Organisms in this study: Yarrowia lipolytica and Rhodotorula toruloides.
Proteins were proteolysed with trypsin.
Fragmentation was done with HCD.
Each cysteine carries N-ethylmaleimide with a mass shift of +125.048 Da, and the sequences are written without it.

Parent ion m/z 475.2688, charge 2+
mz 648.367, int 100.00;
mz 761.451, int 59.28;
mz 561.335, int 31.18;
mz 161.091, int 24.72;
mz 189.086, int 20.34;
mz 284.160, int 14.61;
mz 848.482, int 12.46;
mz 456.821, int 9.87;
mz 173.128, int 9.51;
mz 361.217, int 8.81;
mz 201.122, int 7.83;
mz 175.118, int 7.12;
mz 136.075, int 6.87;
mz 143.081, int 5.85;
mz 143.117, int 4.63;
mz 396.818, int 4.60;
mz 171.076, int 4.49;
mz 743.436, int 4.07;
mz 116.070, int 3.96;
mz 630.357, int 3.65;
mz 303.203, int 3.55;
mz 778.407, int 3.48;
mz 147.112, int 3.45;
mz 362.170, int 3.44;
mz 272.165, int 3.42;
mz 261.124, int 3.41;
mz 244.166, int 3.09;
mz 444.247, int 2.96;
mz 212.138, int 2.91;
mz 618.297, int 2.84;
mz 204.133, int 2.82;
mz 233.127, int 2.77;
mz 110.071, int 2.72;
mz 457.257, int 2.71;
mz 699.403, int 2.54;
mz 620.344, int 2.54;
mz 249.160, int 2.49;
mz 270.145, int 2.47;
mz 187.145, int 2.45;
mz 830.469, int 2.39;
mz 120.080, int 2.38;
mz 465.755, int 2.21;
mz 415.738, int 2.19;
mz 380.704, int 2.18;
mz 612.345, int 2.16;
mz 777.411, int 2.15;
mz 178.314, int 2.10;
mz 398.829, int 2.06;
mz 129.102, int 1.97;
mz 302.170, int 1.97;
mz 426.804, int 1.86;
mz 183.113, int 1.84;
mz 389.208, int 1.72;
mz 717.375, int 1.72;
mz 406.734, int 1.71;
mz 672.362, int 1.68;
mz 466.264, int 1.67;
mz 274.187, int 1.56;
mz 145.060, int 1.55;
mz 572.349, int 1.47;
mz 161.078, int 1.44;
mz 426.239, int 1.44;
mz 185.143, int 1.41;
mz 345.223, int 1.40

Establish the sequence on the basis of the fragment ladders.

Converting the precursor at m/z 475.2688 (2+) to neutral mass gives 948.523 Da.

For the y series, read from the C-terminus and start from water plus a proton (19.018):
y1 175.118: +156.100 = R
y2 274.187: +99.069 = V
y3 361.217: +87.030 = S
y5 561.335: +200.118 = possibly L/I + S, or T + V (order not shown)
y6 648.367: +87.032 = S
y7 761.451: +113.084 = L/I
y8 848.482: +87.031 = S
The last y ion falls 101.05 short of MH+, which corresponds to T

b series | from N-terminus | start H+ (1.007):
b2 189.086: +188.079 = possibly G + M, or S + T (order not shown)
b3 302.170: +113.084 = L/I
b4 389.208: +87.038 = S

From these steps alone: TSLS[gap 200.118]SVR. L is written for L/I.

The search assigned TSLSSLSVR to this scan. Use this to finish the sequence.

200.118 = SL (calculated 200.116)
Peptide mass: 948.524 Da (calculated).

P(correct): 99%
Fragment ions: {"648.367": "y6", "761.451": "y7", "561.335": "y5", "161.091": "a2", "189.086": "b2", "284.160": "b3-H2O", "848.482": "y8", "173.128": "int SL-CO", "361.217": "y3", "201.122": "int SL", "175.118": "y1", "171.076": "b2-H2O", "743.436": "y7-H2O", "630.357": "y6-H2O", "272.165": "y5-H2O++", "830.469": "y8-H2O", "415.738": "y8-H2O++", "302.170": "b3", "183.113": "int SL-H2O", "389.208": "b4", "466.264": "prec-H2O++", "274.187": "y2"}